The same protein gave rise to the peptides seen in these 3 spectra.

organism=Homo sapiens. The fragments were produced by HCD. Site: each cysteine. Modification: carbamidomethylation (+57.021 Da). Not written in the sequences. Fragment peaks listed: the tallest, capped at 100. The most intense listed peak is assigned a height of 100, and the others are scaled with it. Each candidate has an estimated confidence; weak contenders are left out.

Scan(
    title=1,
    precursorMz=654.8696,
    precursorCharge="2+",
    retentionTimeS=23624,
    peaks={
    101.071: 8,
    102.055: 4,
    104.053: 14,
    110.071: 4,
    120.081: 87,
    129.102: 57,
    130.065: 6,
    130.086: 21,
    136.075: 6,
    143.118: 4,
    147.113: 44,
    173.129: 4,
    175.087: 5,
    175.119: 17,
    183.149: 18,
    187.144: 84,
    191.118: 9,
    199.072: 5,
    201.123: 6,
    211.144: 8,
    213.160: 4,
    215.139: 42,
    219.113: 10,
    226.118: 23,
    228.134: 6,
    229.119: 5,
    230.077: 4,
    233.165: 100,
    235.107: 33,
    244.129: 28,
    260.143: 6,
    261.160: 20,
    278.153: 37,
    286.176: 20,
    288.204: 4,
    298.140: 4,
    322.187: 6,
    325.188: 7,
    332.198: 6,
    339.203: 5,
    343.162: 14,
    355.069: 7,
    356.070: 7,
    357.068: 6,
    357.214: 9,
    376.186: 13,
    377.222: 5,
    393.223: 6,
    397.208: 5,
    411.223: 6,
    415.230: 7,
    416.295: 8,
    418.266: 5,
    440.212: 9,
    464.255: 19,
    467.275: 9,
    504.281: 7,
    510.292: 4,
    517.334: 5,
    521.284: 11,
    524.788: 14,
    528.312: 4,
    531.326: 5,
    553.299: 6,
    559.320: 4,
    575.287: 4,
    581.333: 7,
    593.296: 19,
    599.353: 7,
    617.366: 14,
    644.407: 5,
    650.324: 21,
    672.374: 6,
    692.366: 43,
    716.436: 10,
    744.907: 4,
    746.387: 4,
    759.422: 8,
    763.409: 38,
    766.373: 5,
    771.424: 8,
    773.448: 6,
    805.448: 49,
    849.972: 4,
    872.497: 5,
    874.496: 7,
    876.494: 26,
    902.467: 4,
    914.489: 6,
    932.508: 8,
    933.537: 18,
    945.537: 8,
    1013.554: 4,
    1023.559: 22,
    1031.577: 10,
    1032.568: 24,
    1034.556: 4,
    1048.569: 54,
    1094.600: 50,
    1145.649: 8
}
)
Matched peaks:
m/z 147.11: y1 +K
m/z 278.15: y2 +M
m/z 377.22: y3 +V
m/z 464.26: y4 +S
m/z 593.30: y5 +E
m/z 692.37: y6 +V
m/z 805.45: y7 +L
m/z 933.54: y8 +K
m/z 467.28: y8²⁺
m/z 1048.57: y9 +D
m/z 524.79: y9²⁺
m/z 581.33: y10²⁺ +I
m/z 261.16: b2 +FI
m/z 376.19: b3 +D
m/z 504.28: b4 +K
m/z 617.37: b5 +L
m/z 716.44: b6 +V
m/z 932.51: b8 +ES
m/z 1031.58: b9 +V
m/z 129.10: y1-H2O
m/z 130.09: y1-NH3
m/z 260.14: y2-H2O
m/z 575.29: y5-H2O
m/z 599.35: b5-H2O
m/z 914.49: b8-H2O
m/z 233.17: a2
m/z 201.12: internal ID-CO
m/z 213.16: internal LV
m/z 229.12: internal ID
m/z 244.13: internal DK
m/z 357.21: internal IDK
m/z 102.06: imm(E)
m/z 104.05: imm(M)
m/z 120.08: imm(F)
First choice: FIDKLVESVMK
Estimated probability: 90%
Could also be: none found

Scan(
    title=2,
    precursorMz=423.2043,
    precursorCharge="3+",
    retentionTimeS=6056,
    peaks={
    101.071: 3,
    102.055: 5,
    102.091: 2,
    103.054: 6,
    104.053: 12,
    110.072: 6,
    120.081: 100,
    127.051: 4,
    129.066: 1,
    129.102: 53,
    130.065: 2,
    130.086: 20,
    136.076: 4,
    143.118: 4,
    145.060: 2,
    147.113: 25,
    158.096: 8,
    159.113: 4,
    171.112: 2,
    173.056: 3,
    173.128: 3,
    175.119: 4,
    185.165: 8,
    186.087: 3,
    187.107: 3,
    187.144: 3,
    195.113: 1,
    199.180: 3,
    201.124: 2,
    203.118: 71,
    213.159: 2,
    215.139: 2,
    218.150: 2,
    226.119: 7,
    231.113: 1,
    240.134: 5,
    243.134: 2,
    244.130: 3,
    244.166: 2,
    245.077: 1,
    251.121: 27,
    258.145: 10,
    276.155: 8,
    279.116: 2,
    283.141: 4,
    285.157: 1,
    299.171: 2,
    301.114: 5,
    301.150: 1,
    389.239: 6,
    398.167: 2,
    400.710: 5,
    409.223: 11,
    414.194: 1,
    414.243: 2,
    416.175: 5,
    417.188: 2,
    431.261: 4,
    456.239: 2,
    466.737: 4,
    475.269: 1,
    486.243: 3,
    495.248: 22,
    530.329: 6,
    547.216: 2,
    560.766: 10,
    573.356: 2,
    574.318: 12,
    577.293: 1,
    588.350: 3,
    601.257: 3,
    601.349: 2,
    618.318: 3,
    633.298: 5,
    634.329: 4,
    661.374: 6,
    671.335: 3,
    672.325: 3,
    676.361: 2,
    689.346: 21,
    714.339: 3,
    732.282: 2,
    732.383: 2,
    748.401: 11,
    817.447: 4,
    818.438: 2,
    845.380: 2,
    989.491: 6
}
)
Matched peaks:
m/z 147.11: y1 +K
m/z 276.16: y2 +E
m/z 389.24: y3 +L
m/z 574.32: y5 +GQ
m/z 689.35: y6 +D
m/z 817.45: y7 +K
m/z 409.22: y7²⁺
m/z 466.74: y8²⁺ +D
m/z 989.49: y9 +G
m/z 495.25: y9²⁺
m/z 560.77: y10²⁺ +M
m/z 279.12: b2 +FM
m/z 129.10: y1-H2O
m/z 130.09: y1-NH3
m/z 258.15: y2-H2O
m/z 671.34: y6-H2O
m/z 672.33: y6-NH3
m/z 400.71: y7-NH3²⁺
m/z 486.24: y9-H2O²⁺
m/z 251.12: a2
m/z 145.06: internal GD-CO
m/z 173.06: internal GD
m/z 186.09: internal GQ
m/z 215.14: internal LE-CO
m/z 243.13: internal LE
m/z 244.13: internal DK
m/z 299.17: internal GQL
m/z 301.11: internal DGQ
m/z 301.15: internal GDK
m/z 416.18: internal GDKD
m/z 101.07: imm(Q)
m/z 102.06: imm(E)
m/z 104.05: imm(M)
m/z 120.08: imm(F)
First choice: FMGDKDGQLEK
Estimated probability: 99%
Could also be: none found

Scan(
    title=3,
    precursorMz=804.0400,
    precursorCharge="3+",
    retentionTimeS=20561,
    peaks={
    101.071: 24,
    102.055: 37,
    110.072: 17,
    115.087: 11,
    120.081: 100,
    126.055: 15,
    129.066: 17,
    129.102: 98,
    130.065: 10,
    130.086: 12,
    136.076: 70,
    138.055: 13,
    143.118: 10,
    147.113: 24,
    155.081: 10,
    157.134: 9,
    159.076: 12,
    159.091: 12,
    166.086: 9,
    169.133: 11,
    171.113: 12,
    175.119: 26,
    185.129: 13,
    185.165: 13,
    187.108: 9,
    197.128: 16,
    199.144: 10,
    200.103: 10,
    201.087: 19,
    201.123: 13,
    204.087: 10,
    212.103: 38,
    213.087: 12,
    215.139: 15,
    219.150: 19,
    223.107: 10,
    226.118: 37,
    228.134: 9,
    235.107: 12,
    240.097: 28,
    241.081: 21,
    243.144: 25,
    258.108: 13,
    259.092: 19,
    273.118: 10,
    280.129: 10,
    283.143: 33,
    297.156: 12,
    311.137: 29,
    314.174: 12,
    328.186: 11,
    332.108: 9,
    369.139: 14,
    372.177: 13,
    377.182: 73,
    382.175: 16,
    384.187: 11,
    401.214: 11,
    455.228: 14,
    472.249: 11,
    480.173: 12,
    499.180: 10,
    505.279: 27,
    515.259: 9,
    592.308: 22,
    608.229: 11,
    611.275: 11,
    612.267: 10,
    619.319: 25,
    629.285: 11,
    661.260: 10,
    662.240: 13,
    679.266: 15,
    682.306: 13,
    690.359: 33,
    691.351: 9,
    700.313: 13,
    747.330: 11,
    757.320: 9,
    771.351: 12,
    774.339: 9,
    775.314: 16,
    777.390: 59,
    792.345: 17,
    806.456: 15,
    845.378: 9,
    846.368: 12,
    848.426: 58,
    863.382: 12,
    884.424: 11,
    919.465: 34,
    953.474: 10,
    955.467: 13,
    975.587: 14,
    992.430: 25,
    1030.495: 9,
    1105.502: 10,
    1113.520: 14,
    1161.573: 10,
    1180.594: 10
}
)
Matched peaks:
m/z 166.09: y1 +F
m/z 280.13: y2 +N
m/z 377.18: y3 +P
m/z 505.28: y4 +K
m/z 619.32: y5 +N
m/z 690.36: y6 +A
m/z 777.39: y7 +S
m/z 848.43: y8 +A
m/z 919.47: y9 +A
m/z 480.17: b4
m/z 608.23: b6 +GA
m/z 679.27: b7 +A
m/z 792.35: b8 +L
m/z 863.38: b9 +A
m/z 992.43: b10 +E
m/z 1105.50: b11 +L
m/z 1030.50: y10-NH3
m/z 515.26: y10-H2O²⁺
m/z 661.26: b7-H2O
m/z 662.24: b7-NH3
m/z 774.34: b8-H2O
m/z 775.31: b8-NH3
m/z 845.38: b9-H2O
m/z 846.37: b9-NH3
m/z 223.11: a2
m/z 200.10: internal GAA
m/z 273.12: internal SAN
m/z 314.17: internal LAE
m/z 372.18: internal ELE
m/z 401.21: internal SANK
m/z 101.07: imm(Q)
m/z 102.06: imm(E)
m/z 120.08: imm(F)
m/z 136.08: imm(Y)
First choice: YSNDGAALAELEEQAASANKPNF
Estimated probability: 99%
Could also be: none found

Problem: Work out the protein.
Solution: A-kinase anchor protein 4 (AKAP4, Q5JQC9).

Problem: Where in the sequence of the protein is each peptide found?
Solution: FIDKLVESVMK (696-706), YSNDGAALAELEEQAASANKPNF (714-736), FMGDKDGQLEK (793-803).

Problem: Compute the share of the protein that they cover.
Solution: The peptides include 45 of the 854 residues of the protein (5%).